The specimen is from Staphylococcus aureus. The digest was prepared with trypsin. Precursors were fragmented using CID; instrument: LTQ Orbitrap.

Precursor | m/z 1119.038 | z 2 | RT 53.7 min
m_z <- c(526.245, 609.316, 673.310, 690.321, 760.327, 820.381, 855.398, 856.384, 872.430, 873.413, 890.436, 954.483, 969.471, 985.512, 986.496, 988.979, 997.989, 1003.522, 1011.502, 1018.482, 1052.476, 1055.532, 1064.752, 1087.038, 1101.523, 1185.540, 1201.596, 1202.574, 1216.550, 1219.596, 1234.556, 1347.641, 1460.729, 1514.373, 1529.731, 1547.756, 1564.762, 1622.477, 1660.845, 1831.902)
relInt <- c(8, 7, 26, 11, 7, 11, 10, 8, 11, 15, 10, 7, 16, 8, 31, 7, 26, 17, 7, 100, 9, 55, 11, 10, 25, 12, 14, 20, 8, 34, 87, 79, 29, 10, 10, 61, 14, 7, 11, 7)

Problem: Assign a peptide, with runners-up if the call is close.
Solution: {"NQYGNLSLLDTPTFFFGM(+15.99)R": "high, 98%"}

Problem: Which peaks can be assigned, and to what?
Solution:
526.245: y4
609.316: y5-CH4SO
673.310: y5
690.321: b6
760.327: b7-NH3
820.381: y6
872.430: b8-H2O
873.413: b8-NH3
890.436: b8
954.483: y8-CH4SO
985.512: b9-H2O
986.496: b9-NH3
988.979: y17-H2O²⁺
997.989: y17²⁺
1003.522: b9
1018.482: y8
1055.532: y9-CH4SO
1087.038: prec-CH4SO²⁺
1101.523: b10-NH3
1201.596: b11-H2O
1202.574: b11-NH3
1216.550: y10-H2O
1219.596: b11
1234.556: y10
1347.641: y11
1460.729: y12
1547.756: y13
1564.762: b14
1660.845: y14
1831.902: y16